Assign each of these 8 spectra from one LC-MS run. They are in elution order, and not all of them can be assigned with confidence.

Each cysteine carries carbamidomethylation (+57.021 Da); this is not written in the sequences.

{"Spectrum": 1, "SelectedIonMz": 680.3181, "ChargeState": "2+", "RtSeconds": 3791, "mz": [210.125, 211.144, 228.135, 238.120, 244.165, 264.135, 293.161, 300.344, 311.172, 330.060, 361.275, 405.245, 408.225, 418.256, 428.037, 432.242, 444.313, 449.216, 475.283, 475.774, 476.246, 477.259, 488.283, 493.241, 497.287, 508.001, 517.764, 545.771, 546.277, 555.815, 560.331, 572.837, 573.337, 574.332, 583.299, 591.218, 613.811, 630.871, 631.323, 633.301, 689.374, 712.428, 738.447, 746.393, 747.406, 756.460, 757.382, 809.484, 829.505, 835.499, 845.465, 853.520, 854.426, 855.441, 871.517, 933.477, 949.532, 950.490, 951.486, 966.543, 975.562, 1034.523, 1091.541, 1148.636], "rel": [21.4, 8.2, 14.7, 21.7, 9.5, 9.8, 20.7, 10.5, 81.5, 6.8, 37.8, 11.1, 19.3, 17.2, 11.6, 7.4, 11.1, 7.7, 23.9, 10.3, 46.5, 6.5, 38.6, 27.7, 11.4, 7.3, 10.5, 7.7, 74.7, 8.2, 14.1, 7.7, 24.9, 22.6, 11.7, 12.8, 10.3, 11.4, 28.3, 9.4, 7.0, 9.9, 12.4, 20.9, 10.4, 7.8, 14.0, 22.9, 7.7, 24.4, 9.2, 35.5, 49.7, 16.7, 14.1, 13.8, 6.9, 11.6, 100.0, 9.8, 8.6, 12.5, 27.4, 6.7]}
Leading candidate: GIGT[Phospho]PPNTT[Phospho]PIK[Label:2H(4)]
Est. probability: 0.95
Formula: C53H88[2H]4N14O23P2
Protein: Histone-lysine N-methyltransferase NSD2 (NSD2, O96028)
Protein positions: 107-118
Precursor neutral mass: 1358.622 Da
Peak assignments: {"y8": 951.486, "b4-H3PO4": 311.172, "y10-H3PO4++": 546.277, "y7": 854.426, "y8++": 476.246, "y3": 361.275, "prec-H3PO4++": 631.323, "y10-H3PO4": 1091.541, "b3-H2O": 210.125, "b5-H3PO4": 408.225, "b3": 228.135, "y6": 757.382, "y8-H2O": 933.477, "int. PPNTT[Phospho]": 591.218, "y9-H3PO4": 1034.523, "y4-H3PO4": 444.313, "y9-H3PO4++": 517.764, "int. PI": 211.144, "y7-H3PO4": 756.460}

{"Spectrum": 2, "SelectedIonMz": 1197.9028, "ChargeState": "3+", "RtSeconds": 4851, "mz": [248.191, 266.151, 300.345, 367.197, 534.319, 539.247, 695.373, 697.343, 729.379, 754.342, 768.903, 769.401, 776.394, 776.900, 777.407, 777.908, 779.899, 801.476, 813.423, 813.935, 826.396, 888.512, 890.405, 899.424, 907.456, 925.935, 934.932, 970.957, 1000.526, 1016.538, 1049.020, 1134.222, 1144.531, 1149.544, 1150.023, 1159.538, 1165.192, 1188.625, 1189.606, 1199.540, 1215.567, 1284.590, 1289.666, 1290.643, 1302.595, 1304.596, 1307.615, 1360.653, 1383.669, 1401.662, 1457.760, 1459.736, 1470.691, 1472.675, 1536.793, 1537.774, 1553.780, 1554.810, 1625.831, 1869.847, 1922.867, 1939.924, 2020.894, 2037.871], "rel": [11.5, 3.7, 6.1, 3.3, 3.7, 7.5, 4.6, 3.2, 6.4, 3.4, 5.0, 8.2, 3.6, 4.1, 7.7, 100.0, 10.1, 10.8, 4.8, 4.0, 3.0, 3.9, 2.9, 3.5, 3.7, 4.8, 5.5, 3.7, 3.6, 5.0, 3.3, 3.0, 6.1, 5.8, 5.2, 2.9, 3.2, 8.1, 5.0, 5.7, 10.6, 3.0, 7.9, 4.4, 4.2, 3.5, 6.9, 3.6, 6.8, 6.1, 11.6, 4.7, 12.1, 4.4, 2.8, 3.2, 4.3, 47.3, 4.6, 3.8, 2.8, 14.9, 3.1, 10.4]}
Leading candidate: TSSVVEEHFQASVS[Phospho]PTEAAPPATGDQSPGLGTQPK[Label:2H(4)]
Est. probability: 0.85
Formula: C150H232[2H]4N41O59P
Protein: Zinc finger ZZ-type and EF-hand domain-containing protein 1 (ZZEF1, O43149)
Protein positions: 1462-1496
Precursor neutral mass: 3590.687 Da
Peak assignments: {"y16++": 777.908, "y16": 1554.810, "b19-H3PO4": 1939.924, "b14-H3PO4": 1470.691, "y15": 1457.760, "y2": 248.191, "y8": 801.476, "b11": 1215.567, "b19": 2037.871, "y16-NH3++": 769.401, "y12": 1188.625, "y13": 1289.666, "int. PPATGD": 539.247, "b13-H2O": 1383.669, "y15++": 729.379, "b13": 1401.662, "b10": 1144.531, "b18-H3PO4++": 934.932, "y16-H2O++": 768.903, "y17++": 813.423, "y17": 1625.831, "b12": 1302.595, "y9": 888.512, "int. APP": 266.151, "y5": 534.319, "b17-H3PO4++": 899.424, "int. PPAT": 367.197, "y16-NH3": 1537.774, "b12-H2O": 1284.590, "y16-H2O": 1536.793}

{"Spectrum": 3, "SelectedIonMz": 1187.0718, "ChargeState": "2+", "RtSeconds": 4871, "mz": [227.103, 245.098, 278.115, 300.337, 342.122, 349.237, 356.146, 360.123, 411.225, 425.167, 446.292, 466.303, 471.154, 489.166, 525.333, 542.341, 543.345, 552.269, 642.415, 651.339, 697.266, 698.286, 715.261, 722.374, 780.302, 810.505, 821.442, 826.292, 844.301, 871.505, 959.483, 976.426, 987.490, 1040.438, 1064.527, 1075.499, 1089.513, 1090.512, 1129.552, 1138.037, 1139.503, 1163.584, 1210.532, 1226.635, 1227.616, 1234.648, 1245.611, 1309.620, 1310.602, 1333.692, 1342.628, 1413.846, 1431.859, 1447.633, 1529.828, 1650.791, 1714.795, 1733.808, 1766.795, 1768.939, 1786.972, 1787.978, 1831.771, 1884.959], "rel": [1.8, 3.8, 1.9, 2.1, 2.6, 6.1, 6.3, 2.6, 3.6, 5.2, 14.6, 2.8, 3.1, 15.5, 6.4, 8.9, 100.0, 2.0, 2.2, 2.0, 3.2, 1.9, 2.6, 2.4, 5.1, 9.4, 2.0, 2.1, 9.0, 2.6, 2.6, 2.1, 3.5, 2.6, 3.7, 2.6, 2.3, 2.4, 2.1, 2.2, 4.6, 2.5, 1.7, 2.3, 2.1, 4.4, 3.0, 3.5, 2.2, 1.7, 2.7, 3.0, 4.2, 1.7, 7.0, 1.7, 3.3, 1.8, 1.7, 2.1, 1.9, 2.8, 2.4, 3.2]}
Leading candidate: M[Oxidation]PDEPEEPVVAVSS[Phospho]PAVPPPTK[Label:2H(4)]
Est. probability: 0.85
Also possible: M[Oxidation]PDEPEEPVVAVS[Phospho]SPAVPPPTK[Label:2H(4)] (0.15)
The site of the modification is ambiguous.
Formula: C101H158[2H]4N23O38PS
Protein: Bromodomain-containing protein 4 (BRD4, O60885)
Protein positions: 457-478
Precursor neutral mass: 2372.129 Da
Peak assignments under the best match: {"y5": 543.345, "b4": 489.166, "y4": 446.292, "y8": 810.505, "b7": 844.301, "y15": 1529.828, "y5-H2O": 525.333, "int. EPE": 356.146, "y3": 349.237, "b4-CH4SO": 425.167, "b7-CH4SO": 780.302, "b10": 1139.503, "y12": 1234.648, "y15-H3PO4": 1431.859, "b2": 245.098, "y10": 1064.527, "b12": 1309.620, "int. PDEPEE": 697.266, "y18": 1884.959, "b4-H2O": 471.154, "int. PVVAV": 466.303, "y18-H3PO4 isotope": 1787.978, "b10-CH4SO": 1075.499, "b6": 715.261, "y9-H2O": 959.483, "b3": 360.123, "b9": 1040.438, "y11": 1163.584, "y6": 642.415, "b7-H2O": 826.292, "b9-CH4SO": 976.426, "int. PEEPVV": 651.339, "int. PEEPV": 552.269, "y18-H3PO4": 1786.972, "int. EP": 227.103, "b17-CH4SO": 1766.795, "b11": 1210.532, "y13": 1333.692}

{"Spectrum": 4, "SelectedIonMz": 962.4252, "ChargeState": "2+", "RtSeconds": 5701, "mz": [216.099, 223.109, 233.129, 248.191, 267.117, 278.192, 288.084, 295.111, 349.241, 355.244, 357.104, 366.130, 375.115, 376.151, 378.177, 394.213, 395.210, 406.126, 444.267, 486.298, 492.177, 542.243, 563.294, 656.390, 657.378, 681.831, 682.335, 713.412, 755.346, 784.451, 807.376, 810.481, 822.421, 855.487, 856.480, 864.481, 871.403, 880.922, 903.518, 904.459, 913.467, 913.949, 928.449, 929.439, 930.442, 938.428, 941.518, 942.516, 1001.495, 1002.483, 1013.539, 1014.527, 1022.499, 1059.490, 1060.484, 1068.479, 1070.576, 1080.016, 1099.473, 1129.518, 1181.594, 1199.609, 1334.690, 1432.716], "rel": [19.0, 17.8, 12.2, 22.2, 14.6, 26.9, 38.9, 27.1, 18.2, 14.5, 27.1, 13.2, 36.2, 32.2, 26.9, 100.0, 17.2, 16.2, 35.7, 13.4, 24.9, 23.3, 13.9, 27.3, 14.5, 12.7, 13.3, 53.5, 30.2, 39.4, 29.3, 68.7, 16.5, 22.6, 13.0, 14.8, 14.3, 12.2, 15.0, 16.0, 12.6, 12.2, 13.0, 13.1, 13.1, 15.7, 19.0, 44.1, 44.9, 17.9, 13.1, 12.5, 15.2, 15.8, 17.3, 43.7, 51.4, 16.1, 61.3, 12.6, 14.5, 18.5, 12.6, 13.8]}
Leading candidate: M[Oxidation]FVSSSGLPPS[Phospho]PVPS[Phospho]PR[Label:13C(6)]
Est. probability: 0.75
Precursor neutral mass: 1922.836 Da
Peak assignments: {"y9": 1099.473, "b10-H2O": 1001.495, "y4-H3PO4": 444.267, "b8-H2O": 807.376, "b2": 295.111, "y2": 278.192, "y4": 542.243, "a2": 267.117, "y14-H3PO4": 1432.716}

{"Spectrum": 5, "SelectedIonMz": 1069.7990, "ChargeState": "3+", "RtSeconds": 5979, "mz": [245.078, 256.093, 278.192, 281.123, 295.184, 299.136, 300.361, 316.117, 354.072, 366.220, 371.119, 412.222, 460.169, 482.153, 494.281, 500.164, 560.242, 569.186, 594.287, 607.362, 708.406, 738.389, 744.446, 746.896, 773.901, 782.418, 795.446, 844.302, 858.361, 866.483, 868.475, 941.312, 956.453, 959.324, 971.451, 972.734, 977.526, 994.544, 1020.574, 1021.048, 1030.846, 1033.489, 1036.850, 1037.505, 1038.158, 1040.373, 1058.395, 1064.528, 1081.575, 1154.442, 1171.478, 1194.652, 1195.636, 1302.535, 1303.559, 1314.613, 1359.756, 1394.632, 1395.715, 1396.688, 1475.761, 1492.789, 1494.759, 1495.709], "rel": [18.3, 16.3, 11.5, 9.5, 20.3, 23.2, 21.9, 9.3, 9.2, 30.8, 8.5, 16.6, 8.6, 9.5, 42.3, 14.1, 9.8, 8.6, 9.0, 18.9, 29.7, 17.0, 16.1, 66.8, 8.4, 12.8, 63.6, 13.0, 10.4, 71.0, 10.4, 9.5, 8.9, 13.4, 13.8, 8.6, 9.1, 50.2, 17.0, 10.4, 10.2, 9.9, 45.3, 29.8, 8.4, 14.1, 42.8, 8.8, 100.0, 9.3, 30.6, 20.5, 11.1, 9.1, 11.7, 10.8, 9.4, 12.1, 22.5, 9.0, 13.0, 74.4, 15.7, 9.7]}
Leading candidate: S[Phospho]GEDESQEDVLMDEAPSNLSQASTLQANR[Label:13C(6)]
Est. probability: 0.90
Also possible: SGEDES[Phospho]QEDVLMDEAPSNLSQASTLQANR[Label:13C(6)] (0.05)
The site of the modification is ambiguous.
Formula: C118[13C]6H202N37O58PS
Protein: E3 ubiquitin-protein ligase HUWE1 (HUWE1, Q7Z6Z7)
Protein positions: 2372-2400
Precursor neutral mass: 3206.375 Da
Peak assignments under the best match: {"y10": 1081.575, "y14": 1492.789, "y8": 866.483, "y14++": 746.896, "y7": 795.446, "y9": 994.544, "b10-H3PO4": 1058.395, "y4": 494.281, "y3": 366.220, "b11-H3PO4": 1171.478, "y6": 708.406, "int. PSN": 299.136, "y11": 1194.652, "y2": 295.184, "y5": 607.362, "int. ED": 245.078, "y14-NH3++": 738.389, "int. PSNL": 412.222, "b3-H3PO4": 256.093, "b5-H3PO4": 500.164, "b9-H3PO4": 959.324, "b8-H3PO4": 844.302, "y14-NH3": 1475.761, "y15++": 782.418, "int. PSN-H2O": 281.123, "int. DEA": 316.117, "b3": 354.072, "y9-NH3": 977.526, "b12-H3PO4": 1302.535, "int. DESQ": 460.169, "b4-H3PO4": 371.119, "y15-NH3++": 773.901}

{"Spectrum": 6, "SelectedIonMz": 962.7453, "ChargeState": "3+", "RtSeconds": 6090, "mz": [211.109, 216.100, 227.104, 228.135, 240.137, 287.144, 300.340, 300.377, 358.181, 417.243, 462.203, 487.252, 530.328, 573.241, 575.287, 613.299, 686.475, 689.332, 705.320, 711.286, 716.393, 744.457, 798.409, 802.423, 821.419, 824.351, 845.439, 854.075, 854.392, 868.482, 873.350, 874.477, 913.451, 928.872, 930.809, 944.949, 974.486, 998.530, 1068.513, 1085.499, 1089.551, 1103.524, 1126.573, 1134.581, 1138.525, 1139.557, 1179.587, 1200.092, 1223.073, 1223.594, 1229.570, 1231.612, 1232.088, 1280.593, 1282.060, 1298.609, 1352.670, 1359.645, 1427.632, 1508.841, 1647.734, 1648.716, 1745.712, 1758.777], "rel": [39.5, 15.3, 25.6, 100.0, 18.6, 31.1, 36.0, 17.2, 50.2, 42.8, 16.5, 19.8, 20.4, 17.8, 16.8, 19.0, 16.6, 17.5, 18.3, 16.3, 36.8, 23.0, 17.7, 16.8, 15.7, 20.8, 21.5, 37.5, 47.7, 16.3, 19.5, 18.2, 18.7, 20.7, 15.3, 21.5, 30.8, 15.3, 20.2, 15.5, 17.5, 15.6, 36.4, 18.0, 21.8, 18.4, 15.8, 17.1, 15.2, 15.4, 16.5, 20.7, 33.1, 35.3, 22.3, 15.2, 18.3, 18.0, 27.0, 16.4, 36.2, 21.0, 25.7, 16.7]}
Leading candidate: VQSGM[Oxidation]GLILQGYES[Phospho]GS[Phospho]EEEGEIHEK[Label:2H(4)]
Est. probability: 0.65
Also possible: VQSGM[Oxidation]GLILQGY[Phospho]ESGS[Phospho]EEEGEIHEK[Label:2H(4)] (0.15); VQSGM[Oxidation]GLILQGY[Phospho]ES[Phospho]GSEEEGEIHEK[Label:2H(4)] (0.05)
The site of the modification is ambiguous.
Protein: Serine/threonine-protein kinase PRP4 homolog (PRP4K, Q13523)
Protein positions: 129-153
Precursor neutral mass: 2885.214 Da
Peak assignments under the best match: {"b2": 228.135, "y3": 417.243, "b2-NH3": 211.109, "y6": 716.393, "y8": 974.486, "y15-H3PO4": 1745.712, "y7": 845.439, "y4": 530.328, "y15-H3PO4++": 873.350, "b7": 689.332, "b8": 802.423, "y11-H3PO4": 1229.570, "y9": 1103.524, "y9-H2O": 1085.499}

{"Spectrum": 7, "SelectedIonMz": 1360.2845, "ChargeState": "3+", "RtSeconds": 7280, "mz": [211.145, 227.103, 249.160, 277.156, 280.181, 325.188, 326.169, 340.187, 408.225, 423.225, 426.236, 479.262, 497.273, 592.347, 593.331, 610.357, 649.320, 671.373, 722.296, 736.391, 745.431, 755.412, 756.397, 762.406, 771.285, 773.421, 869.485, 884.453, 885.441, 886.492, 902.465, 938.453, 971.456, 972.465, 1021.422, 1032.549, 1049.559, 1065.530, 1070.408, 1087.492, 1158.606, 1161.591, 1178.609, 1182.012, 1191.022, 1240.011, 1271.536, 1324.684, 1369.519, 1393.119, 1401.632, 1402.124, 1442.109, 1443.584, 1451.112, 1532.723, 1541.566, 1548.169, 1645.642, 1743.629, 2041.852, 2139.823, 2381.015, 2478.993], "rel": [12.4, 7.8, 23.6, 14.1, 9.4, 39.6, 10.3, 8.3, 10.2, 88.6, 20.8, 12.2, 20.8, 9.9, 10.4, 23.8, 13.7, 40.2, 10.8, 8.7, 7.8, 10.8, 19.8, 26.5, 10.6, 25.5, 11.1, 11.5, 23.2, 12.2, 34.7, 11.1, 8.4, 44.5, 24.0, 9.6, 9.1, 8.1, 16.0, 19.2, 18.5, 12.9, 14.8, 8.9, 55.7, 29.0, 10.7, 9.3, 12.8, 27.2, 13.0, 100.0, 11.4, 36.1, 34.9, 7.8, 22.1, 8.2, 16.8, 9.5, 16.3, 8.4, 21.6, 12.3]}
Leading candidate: YLPLNTALYEPPLDPELPALDSDGDS[Phospho]DDGEDGR[Label:13C(6)]GDEK[Label:2H(4)]
Est. probability: 0.90
Formula: C165[13C]6H255[2H]4N42O71P
Protein: PHD finger protein 10 (PHF10, Q8WUB8)
Protein positions: 276-312
Precursor neutral mass: 4077.832 Da
Peak assignments: {"y27-H3PO4++": 1402.124, "int. PPLD": 423.225, "y23-H3PO4++": 1191.022, "y9": 972.465, "y6": 671.373, "int. PLN": 325.188, "y14-H3PO4": 1443.584, "y27++": 1451.112, "y23++": 1240.011, "b7": 773.421, "y20-H3PO4++": 1021.422, "int. PLNTAL": 610.357, "a2": 249.160, "y14": 1541.566, "y23-H3PO4": 2381.015, "int. PLNTA": 497.273, "int. PLNT": 426.236, "b7-NH3": 756.397, "y10": 1087.492, "y16-H3PO4": 1645.642, "y20-H3PO4": 2041.852, "y20++": 1070.408, "b10": 1178.609, "b2": 277.156, "int. PPLDPE": 649.320, "b10-NH3": 1161.591, "y12": 1369.519, "int. LP": 211.145, "y23": 2478.993, "b8": 886.492, "y27-H2O++": 1442.109, "b8-NH3": 869.485, "y14-H3PO4++": 722.296, "b7-H2O": 755.412, "y12-H3PO4": 1271.536, "y14++": 771.285, "int. PLD": 326.169, "b9-NH3": 1032.549, "y16": 1743.629, "y2": 280.181, "b9": 1049.559, "y20": 2139.823, "int. PEL": 340.187, "y29-H3PO4++": 1548.169, "a7": 745.431, "int. EP": 227.103}

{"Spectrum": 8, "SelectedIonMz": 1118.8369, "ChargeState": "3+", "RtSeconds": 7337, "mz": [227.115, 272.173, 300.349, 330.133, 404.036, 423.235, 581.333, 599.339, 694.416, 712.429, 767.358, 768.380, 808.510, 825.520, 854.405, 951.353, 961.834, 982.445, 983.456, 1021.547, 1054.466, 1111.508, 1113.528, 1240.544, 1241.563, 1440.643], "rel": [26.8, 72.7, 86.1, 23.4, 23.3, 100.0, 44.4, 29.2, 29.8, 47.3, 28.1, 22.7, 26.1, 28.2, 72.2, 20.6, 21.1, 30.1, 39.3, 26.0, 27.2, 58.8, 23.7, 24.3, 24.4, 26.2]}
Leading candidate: LLTAAELLLDYDTGS[Phospho]EEAEEGAESSQEPVAH
Est. probability: 0.50
Also possible: LLTAAELLLDYDT[Phospho]GSEEAEEGAESSQEPVAH (0.25); LLTAAELLLDY[Phospho]DTGSEEAEEGAESSQEPVAH (0.15)
The site of the modification is ambiguous.
Protein: SAM and SH3 domain-containing protein 3 (SASH3, O75995)
Protein positions: 306-336
Precursor neutral mass: 3353.489 Da
Peak assignments under the best match: {"y4": 423.235, "y8": 854.405, "y11": 1111.508, "b7": 712.429, "b6-H2O": 581.333, "y9": 983.456, "b7-H2O": 694.416, "b6": 599.339, "b8": 825.520, "y7": 767.358, "y10": 1054.466, "y2": 227.115, "y14": 1440.643, "y12": 1240.544, "int. EEA": 330.133}

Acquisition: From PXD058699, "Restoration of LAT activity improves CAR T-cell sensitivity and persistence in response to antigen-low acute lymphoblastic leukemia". The sample comes from Homo sapiens. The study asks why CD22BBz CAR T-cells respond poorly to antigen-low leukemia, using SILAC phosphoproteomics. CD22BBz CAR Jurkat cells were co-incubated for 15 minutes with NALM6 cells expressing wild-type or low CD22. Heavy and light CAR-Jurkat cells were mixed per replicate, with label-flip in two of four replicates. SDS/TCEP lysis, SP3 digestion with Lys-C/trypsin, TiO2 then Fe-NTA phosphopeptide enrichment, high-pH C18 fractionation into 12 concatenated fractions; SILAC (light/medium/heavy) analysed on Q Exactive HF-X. Sample conditions: strain: Jurkat (CD22BBz CAR clone) co-incubated with NALM6; material: cells; time: 15 min co-incubation; extract: phosphopeptides (TiO2 and Fe-NTA enrichment); fraction: high pH fraction 11. The peptides result from digestion with trypsin. Setup: Q Exactive HF-X, HCD.